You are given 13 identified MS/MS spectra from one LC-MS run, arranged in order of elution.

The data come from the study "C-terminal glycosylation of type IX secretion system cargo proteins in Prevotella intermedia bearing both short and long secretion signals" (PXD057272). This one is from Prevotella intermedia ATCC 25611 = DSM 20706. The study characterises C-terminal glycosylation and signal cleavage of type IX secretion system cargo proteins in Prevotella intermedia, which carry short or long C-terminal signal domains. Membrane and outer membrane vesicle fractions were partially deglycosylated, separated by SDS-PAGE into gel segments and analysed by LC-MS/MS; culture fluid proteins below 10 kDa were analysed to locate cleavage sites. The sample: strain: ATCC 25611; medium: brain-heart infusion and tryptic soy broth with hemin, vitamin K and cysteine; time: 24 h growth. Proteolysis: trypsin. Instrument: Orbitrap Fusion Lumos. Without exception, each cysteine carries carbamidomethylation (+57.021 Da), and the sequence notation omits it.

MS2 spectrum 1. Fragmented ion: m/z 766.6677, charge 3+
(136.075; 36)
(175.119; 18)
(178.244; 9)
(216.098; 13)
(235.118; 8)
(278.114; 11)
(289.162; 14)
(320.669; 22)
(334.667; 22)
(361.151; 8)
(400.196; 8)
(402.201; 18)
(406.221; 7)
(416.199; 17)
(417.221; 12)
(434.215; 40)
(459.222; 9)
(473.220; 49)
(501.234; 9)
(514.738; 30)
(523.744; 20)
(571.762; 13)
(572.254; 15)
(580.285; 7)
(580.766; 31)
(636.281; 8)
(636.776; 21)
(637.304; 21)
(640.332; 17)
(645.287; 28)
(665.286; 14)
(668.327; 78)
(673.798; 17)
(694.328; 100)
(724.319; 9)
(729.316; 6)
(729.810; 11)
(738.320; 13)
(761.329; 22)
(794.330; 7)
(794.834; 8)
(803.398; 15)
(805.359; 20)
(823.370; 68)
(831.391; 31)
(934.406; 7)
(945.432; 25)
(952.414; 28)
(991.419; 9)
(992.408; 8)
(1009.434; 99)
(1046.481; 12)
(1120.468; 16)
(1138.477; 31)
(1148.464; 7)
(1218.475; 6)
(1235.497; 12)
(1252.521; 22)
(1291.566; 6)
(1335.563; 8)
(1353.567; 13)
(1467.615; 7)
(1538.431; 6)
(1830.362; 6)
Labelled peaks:
175.119: y1
289.162: y2
417.221: y3
580.285: y4
637.304: y5
694.328: y6
823.370: y7
952.414: y8
1009.434: y9
1138.477: y10
1252.521: y11
1353.567: y12
1467.615: y13
278.114: b3
434.215: b4
668.327: b6
334.667: b6++
831.391: b7
416.199: b7++
945.432: b8
473.220: b8++
1046.481: b9
523.744: b9++
580.766: b10++
645.287: b11++
673.798: b12++
738.320: b13++
400.196: y3-NH3
805.359: y7-H2O
934.406: y8-H2O
991.419: y9-H2O
992.408: y9-NH3
1120.468: y10-H2O
1235.497: y11-NH3
1335.563: y12-H2O
514.738: b9-H2O++
571.762: b10-H2O++
572.254: b10-NH3++
636.281: b11-H2O++
636.776: b11-NH3++
665.286: b12-NH3++
729.316: b13-H2O++
729.810: b13-NH3++
794.330: b14-NH3++
406.221: a4
640.332: a6
803.398: a7
216.098: internal-NT
235.118: internal-PH
136.075: Imm-Y
794.834: b14-NH3++ 13C
Best candidate: GGYRPHYNTNEGEEGGYQNR (confident)
Modifications: none
Calculated mass: 2296.9846 Da
Matched intensity: 89%

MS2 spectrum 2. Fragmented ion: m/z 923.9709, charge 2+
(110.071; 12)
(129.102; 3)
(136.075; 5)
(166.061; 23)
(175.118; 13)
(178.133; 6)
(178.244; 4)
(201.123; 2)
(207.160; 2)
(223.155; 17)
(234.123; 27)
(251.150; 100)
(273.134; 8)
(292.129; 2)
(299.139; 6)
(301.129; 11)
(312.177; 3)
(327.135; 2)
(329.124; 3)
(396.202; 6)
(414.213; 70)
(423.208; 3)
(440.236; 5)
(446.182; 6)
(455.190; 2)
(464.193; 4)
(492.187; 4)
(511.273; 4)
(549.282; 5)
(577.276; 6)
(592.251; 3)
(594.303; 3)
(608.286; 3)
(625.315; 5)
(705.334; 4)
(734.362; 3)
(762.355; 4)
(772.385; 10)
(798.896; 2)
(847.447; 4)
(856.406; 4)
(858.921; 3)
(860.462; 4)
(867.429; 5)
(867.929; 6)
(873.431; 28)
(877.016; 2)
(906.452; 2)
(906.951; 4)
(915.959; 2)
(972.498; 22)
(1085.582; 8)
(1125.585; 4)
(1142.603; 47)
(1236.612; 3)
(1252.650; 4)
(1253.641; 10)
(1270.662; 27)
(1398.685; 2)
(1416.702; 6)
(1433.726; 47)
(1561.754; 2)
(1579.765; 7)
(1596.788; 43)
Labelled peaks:
175.118: y1
312.177: y2
440.236: y4
511.273: y5
625.315: y6
772.385: y7
873.431: y8
972.498: y9
1085.582: y10
1142.603: y11
1270.662: y12
1433.726: y13
1596.788: y14
798.896: y14++
867.429: y15++
251.150: b2
414.213: b3
577.276: b4
705.334: b5
762.355: b6
423.208: y4-NH3
608.286: y6-NH3
856.406: y8-NH3
1125.585: y11-NH3
1252.650: y12-H2O
1253.641: y12-NH3
1416.702: y13-NH3
1579.765: y14-NH3
858.921: y15-NH3++
396.202: b3-H2O
223.155: a2
549.282: a4
734.362: a6
201.123: internal-VT
273.134: internal-HY-CO
292.129: internal-YQ
299.139: internal-YY-CO
301.129: internal-HY
327.135: internal-YY
455.190: internal-YYQ
464.193: internal-HYY
592.251: internal-HYYQ
110.071: Imm-H
136.075: Imm-Y
867.929: y15++ 13C
Best candidate: LHYYQGLVTFNAGAHR (confident)
Modifications: none
Calculated mass: 1845.9275 Da
Matched intensity: 85%

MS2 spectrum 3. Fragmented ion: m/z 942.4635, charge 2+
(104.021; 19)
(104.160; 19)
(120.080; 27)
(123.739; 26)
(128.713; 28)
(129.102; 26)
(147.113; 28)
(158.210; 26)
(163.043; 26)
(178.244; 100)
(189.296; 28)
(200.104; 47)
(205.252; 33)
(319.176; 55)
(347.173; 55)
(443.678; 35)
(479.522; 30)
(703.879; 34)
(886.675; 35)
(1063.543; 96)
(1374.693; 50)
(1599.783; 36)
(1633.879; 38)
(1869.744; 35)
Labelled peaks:
147.113: y1
1063.543: y9
200.104: b3
347.173: b4
129.102: y1-H2O
1374.693: y12-CH4SO
319.176: a4
120.080: Imm-F
Best candidate: AAGFVLDM[Oxidation]PGNEDIYKK (probable)
Modifications: oxidation on M8
Calculated mass: 1882.9135 Da
Matched intensity: 41%

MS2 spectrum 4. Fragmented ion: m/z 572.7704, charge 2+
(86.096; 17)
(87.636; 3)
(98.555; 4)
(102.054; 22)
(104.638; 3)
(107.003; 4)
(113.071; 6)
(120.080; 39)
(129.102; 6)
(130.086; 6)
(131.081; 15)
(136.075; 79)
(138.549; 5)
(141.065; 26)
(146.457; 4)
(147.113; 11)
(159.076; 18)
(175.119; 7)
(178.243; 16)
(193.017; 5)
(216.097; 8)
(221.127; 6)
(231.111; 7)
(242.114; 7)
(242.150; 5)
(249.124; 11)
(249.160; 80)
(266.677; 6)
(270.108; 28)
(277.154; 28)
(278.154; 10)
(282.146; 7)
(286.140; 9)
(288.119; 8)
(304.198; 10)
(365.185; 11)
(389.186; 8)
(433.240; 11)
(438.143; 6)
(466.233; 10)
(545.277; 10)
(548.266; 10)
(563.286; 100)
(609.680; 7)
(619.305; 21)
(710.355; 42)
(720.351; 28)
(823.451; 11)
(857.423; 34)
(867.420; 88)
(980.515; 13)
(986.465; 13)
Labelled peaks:
147.113: y1
278.154: y2
365.185: y3
466.233: y4
563.286: y5
282.146: y5++
710.355: y6
857.423: y7
986.465: y8
159.076: b2
288.119: b3
129.102: y1-H2O
130.086: y1-NH3
545.277: y5-H2O
141.065: b2-H2O
270.108: b3-H2O
131.081: a2
286.140: internal-PTS
102.054: Imm-E
120.080: Imm-F
Best candidate: GTEFFPTSMK (confident)
Modifications: none
Calculated mass: 1143.5270 Da
Matched intensity: 45%

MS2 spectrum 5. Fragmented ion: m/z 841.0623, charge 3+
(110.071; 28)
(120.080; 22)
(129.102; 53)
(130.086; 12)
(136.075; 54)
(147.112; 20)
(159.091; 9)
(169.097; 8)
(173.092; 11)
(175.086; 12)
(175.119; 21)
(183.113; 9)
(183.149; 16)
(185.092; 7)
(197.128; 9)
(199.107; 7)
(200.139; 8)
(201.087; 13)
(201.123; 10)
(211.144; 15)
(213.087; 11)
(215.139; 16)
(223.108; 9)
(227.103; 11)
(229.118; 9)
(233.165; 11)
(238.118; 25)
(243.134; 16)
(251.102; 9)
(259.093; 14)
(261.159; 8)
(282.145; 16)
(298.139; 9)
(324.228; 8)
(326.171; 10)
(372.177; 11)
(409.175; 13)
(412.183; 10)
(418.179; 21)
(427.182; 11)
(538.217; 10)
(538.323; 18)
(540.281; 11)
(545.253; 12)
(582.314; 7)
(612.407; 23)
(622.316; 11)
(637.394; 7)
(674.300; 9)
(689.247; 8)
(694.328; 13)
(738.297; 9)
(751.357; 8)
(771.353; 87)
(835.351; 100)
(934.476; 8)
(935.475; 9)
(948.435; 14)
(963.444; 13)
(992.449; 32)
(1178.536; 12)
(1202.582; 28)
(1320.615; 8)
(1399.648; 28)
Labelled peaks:
147.112: y1
409.175: y3
538.217: y4
738.297: y6
835.351: y7
418.179: y7++
948.435: y8
251.102: b2
992.449: b9
545.253: b10++
1202.582: b11
129.102: y1-H2O
130.086: y1-NH3
674.300: y6-CH4SO
771.353: y7-CH4SO
223.108: a2
298.139: internal-PAE
324.228: internal-PII
372.177: internal-IEE
427.182: internal-PAEE
582.314: internal-PIIEE
689.247: internal-PAEEM[Oxidation]D
136.075: Imm-Y
159.091: Imm-W
Best candidate: YSWKPEGGSPIIEEIPAEEM[Oxidation]DK (probable)
Modifications: oxidation on M20
Calculated mass: 2520.1730 Da
Matched intensity: 51%
Protein match: Elongation factor G (CTM58_04805, A0A2M8TU58)

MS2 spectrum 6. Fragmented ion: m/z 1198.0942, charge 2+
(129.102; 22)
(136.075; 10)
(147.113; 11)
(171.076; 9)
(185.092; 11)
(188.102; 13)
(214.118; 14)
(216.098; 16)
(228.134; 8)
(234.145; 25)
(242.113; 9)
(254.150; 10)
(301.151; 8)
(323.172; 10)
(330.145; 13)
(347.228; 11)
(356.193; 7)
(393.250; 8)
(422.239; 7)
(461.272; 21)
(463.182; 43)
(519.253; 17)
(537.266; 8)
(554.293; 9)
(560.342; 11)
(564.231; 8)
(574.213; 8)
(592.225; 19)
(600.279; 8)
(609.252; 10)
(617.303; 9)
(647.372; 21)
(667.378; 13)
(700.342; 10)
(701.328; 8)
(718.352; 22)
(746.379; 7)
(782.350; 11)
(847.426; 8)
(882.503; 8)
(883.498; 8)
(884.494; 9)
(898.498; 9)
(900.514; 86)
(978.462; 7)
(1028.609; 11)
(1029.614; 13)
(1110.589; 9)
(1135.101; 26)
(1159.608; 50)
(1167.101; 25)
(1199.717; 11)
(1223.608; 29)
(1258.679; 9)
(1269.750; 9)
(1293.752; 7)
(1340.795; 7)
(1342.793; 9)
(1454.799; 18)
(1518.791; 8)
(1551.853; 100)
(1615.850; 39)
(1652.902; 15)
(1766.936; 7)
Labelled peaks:
147.113: y1
234.145: y2
519.253: y5
746.379: y7
847.426: y8
978.462: y9
129.102: y1-H2O
Best candidate: LSNEAVQIM[Oxidation]STVQMTNLGNNSK (probable)
Modifications: oxidation on M9
Calculated mass: 2394.1519 Da
Matched intensity: 9%
Protein match: Transcription elongation factor GreA (greA, A0A0S3UJR8)

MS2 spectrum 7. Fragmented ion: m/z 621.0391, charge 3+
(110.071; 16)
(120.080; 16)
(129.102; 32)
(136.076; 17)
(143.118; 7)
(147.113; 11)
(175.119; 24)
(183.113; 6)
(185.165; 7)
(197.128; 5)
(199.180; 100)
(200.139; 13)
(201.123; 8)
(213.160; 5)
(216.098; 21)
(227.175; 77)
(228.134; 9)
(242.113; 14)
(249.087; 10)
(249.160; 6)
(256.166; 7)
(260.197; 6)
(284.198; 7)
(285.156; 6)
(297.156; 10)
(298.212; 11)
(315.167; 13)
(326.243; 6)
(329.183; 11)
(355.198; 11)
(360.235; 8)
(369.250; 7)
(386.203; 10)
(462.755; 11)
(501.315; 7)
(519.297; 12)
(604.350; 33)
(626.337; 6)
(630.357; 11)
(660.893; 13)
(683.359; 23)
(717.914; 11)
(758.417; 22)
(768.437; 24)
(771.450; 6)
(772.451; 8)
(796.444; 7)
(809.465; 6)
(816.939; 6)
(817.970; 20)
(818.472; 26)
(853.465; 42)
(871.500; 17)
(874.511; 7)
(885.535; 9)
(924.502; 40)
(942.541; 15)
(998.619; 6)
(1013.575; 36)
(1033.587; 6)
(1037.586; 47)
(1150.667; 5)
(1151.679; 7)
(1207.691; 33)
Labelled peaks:
175.119: y1
360.235: y3
626.337: y5
683.359: y6
796.444: y7
853.465: y8
924.502: y9
462.755: y9++
1037.586: y10
519.297: y10++
1150.667: y11
1207.691: y12
604.350: y12++
660.893: y13++
717.914: y14++
768.437: y15++
817.970: y16++
874.511: y17++
227.175: b2
326.243: b3
809.465: y16-NH3++
199.180: a2
183.113: internal-VT-H2O
185.165: internal-LV-CO
200.139: internal-NI-CO
201.123: internal-VT
213.160: internal-LV
216.098: internal-TN
228.134: internal-NI
284.198: internal-IGI
285.156: internal-NIG
297.156: internal-VTN-H2O
298.212: internal-ILA
315.167: internal-VTN
329.183: internal-TNI
386.203: internal-TNIG
110.071: Imm-H
818.472: y16++ 13C
1151.679: y11 13C
Best candidate: LLVTNIGILAGIGHEGKR (confident)
Modifications: none
Calculated mass: 1860.0945 Da
Matched intensity: 71%
Protein match: Imidazolonepropionase (hutI, A0A2D3L8A2)

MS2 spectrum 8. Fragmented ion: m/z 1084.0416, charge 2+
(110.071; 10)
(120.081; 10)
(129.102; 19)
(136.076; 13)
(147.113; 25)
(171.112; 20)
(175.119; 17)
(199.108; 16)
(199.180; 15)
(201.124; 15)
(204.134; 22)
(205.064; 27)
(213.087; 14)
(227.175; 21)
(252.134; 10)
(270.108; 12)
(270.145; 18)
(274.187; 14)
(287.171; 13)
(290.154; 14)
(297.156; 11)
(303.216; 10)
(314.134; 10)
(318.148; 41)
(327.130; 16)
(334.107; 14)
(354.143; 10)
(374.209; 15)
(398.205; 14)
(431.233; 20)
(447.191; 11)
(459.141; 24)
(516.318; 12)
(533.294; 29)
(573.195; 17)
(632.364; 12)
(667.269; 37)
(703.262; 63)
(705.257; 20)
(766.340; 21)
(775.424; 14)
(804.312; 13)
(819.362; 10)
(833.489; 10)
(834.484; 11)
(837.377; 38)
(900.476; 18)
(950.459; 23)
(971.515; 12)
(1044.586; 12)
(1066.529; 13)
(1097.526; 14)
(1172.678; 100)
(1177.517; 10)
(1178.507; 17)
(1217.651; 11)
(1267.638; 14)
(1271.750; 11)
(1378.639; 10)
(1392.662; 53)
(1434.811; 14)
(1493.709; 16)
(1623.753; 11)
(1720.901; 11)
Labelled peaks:
147.113: y1
303.216: y2
834.484: y7
1172.678: y10
1271.750: y11
1434.811: y12
775.424: y13++
1720.901: y15
205.064: b2
334.107: b3
447.191: b4
129.102: y1-H2O
270.108: b3-CH4SO
120.081: Imm-F
136.076: Imm-Y
Best candidate: GM[Oxidation]ELGNDYVPIQGLVFDRK (confident)
Modifications: oxidation on M2
Calculated mass: 2166.0779 Da
Matched intensity: 25%

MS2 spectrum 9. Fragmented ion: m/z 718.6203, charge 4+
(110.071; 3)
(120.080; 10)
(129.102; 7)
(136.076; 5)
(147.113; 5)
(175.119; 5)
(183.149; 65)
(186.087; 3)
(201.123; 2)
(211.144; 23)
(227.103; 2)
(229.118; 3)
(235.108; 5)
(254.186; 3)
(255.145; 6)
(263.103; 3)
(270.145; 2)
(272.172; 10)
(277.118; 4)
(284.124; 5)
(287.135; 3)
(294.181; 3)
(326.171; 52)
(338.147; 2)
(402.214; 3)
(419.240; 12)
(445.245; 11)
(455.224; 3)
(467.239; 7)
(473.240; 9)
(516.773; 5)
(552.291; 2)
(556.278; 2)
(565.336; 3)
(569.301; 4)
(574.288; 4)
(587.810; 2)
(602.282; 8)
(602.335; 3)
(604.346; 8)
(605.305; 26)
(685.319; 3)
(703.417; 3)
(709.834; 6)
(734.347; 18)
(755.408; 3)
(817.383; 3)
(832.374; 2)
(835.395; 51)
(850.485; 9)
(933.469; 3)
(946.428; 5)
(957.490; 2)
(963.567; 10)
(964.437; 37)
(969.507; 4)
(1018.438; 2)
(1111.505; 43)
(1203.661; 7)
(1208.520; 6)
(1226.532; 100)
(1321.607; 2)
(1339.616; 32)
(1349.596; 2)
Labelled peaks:
147.113: y1
1203.661: y10
602.335: y10++
933.469: b8
467.239: b8++
516.773: b9++
552.291: b10++
587.810: b11++
129.102: y1-H2O
110.071: Imm-H
120.080: Imm-F
Best candidate: LIHHNGFNVAAMSFEPEEIFAEIKK (probable)
Modifications: none
Calculated mass: 2870.4425 Da
Matched intensity: 8%

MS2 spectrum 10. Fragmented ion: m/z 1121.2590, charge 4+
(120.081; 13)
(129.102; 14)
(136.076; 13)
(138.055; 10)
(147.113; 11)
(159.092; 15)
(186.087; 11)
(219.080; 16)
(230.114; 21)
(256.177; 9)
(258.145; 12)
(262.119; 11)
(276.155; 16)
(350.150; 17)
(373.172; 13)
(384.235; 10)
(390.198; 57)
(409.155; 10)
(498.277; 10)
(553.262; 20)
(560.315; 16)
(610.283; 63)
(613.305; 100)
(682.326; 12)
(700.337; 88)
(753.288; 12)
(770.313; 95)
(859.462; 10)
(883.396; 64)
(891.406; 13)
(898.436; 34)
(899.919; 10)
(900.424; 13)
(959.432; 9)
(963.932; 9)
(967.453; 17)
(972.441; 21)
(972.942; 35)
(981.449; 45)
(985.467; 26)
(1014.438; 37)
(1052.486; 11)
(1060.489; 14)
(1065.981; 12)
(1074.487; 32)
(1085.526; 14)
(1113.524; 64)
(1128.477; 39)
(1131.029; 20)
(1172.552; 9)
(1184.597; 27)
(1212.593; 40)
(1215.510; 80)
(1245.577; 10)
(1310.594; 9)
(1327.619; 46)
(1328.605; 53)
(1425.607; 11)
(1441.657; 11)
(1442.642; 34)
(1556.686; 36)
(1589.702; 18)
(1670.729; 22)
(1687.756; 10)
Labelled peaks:
147.113: y1
276.155: y2
390.198: y3
553.262: y4
610.283: y5
770.313: y6
883.396: y7
1014.438: y8
1128.477: y9
1215.510: y10
1328.605: y11
1442.642: y12
1589.702: y13
256.177: b2
384.235: b4
498.277: b5
613.305: b6
700.337: b7
898.436: b9
985.467: b10
1113.524: b11
1212.593: b12
1327.619: b13
1441.657: b14
1556.686: b15
1670.729: b16
899.919: b17++
981.449: b18++
1074.487: b19++
1131.029: b20++
1245.577: b22++
1310.594: b35+++
129.102: y1-H2O
258.145: y2-H2O
373.172: y3-NH3
753.288: y6-NH3
1425.607: y12-NH3
120.081: b2-NH3++
682.326: b7-H2O
967.453: b10-H2O
891.406: b17-NH3++
972.441: b18-H2O++
972.942: b18-NH3++
1065.981: b19-NH3++
1172.552: b21-H2O++
1085.526: a11
1184.597: a12
186.087: internal-AN
219.080: internal-AM[Oxidation]
230.114: internal-TQ
262.119: internal-FN
350.150: internal-YW
409.155: internal-M[Oxidation]FN
136.076: Imm-Y
159.092: Imm-W
900.424: b17++ 13C
Best candidate: RVGANDSPTSQVDNDNKYWITQGQAM[Oxidation]FNLSNMLCGYNEK (confident)
Modifications: oxidation on M26
Calculated mass: 4481.0111 Da
Matched intensity: 95%
Protein match: Cell envelope biogenesis protein OmpA (CLI71_03595, A0A2A6EGI4)

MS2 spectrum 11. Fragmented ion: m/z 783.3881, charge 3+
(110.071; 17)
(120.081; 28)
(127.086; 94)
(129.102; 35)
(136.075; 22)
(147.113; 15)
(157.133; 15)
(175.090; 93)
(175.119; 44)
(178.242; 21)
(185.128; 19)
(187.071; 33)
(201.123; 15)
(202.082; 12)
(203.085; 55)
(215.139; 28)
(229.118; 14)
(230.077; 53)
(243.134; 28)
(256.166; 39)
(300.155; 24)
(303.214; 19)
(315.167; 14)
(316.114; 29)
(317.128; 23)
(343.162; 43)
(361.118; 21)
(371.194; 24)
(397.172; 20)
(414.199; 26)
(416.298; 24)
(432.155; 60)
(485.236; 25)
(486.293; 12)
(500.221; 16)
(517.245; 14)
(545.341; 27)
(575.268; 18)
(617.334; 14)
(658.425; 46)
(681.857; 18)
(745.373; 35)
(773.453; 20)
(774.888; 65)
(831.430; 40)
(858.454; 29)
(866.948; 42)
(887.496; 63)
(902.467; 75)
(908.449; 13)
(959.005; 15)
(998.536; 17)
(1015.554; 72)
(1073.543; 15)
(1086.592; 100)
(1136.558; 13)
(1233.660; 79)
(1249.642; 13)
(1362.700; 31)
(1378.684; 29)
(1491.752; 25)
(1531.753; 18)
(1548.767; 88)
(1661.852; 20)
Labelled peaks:
175.119: y1
303.214: y2
416.298: y3
545.341: y4
658.425: y5
773.453: y6
887.496: y7
1015.554: y8
1086.592: y9
1233.660: y10
617.334: y10++
1362.700: y11
681.857: y11++
1491.752: y12
1548.767: y13
774.888: y13++
1661.852: y14
831.430: y14++
866.948: y15++
902.467: y16++
959.005: y17++
1073.543: y19++
203.085: b2
317.128: b3
432.155: b4
998.536: y8-NH3
1531.753: y13-NH3
175.090: a2
157.133: internal-IA-CO
185.128: internal-IA
187.071: internal-GE
201.123: internal-DI-CO
202.082: internal-ND-CO
215.139: internal-IE-CO
229.118: internal-DI
230.077: internal-ND
243.134: internal-IE
256.166: internal-IAA
300.155: internal-DIA
316.114: internal-GEE
343.162: internal-NDI
361.118: internal-MND
371.194: internal-DIAA
414.199: internal-NDIA
120.081: Imm-F
Best candidate: AMNDIAAIGEEFAQNDIELKR (confident)
Modifications: none
Calculated mass: 2347.1478 Da
Matched intensity: 78%

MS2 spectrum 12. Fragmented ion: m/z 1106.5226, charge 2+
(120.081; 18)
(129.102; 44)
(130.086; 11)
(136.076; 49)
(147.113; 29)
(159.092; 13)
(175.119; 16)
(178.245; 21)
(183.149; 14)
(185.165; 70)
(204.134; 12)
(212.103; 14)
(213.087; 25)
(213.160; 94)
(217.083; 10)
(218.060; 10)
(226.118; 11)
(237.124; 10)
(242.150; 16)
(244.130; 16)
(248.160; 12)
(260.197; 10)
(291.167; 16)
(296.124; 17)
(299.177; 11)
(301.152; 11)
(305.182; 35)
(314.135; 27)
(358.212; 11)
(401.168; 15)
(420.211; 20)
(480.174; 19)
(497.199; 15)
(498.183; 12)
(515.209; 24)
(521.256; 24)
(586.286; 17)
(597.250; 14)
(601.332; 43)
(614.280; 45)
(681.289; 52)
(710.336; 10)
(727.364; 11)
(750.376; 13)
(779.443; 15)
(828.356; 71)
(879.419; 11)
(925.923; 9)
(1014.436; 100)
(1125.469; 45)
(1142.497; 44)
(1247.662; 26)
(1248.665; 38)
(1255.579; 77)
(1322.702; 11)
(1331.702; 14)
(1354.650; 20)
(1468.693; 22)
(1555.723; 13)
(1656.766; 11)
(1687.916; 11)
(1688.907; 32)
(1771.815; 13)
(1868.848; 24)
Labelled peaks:
147.113: y1
248.160: y2
305.182: y3
420.211: y4
521.256: y5
681.289: y6
828.356: y7
1014.436: y8
1142.497: y9
1255.579: y10
1354.650: y11
1468.693: y12
1555.723: y13
1656.766: y14
1868.848: y16
213.160: b2
129.102: y1-H2O
130.086: y1-NH3
1125.469: y9-NH3
925.923: y16-H2O++
185.165: a2
213.087: internal-PD
217.083: internal-DT
242.150: internal-LQ
296.124: internal-PDT-H2O
301.152: internal-SNV
314.135: internal-PDT
401.168: internal-PDTS
515.209: internal-PDTSN
614.280: internal-PDTSNV
120.081: Imm-F
159.092: Imm-W
Best candidate: LVMPDTSNVLQWFCTDGTK (confident)
Modifications: only the fixed ones
Calculated mass: 2211.0340 Da
Matched intensity: 66%

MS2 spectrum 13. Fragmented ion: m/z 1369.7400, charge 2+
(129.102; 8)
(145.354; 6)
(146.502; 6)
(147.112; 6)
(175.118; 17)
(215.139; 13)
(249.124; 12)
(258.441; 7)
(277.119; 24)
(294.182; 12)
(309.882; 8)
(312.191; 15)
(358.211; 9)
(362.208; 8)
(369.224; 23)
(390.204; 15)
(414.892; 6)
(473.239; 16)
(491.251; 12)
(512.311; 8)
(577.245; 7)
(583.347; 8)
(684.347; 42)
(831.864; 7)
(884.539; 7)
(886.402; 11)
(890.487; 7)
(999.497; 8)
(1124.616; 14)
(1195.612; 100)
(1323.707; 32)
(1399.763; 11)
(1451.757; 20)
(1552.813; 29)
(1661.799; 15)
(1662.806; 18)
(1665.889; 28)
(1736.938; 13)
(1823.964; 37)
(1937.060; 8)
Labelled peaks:
175.118: y1
684.347: y5
886.402: y7
999.497: y8
1195.612: y10
1323.707: y11
1451.757: y12
1552.813: y13
1665.889: y14
1736.938: y15
1823.964: y16
1937.060: y17
1124.616: y20++
277.119: b2
390.204: b3
491.251: b4
473.239: b4-H2O
249.124: a2
362.208: a3
215.139: internal-IT
294.182: internal-ITP-H2O
312.191: internal-ITP
358.211: internal-TQK
512.311: internal-PITLS
583.347: internal-PITLSA
Best candidate: EFITPITLSALTQKPVISDFFSQR (confident)
Modifications: none
Calculated mass: 2737.4691 Da
Matched intensity: 78%
Protein match: Coenzyme A biosynthesis bifunctional protein CoaBC (coaBC, A0A424ZAJ4)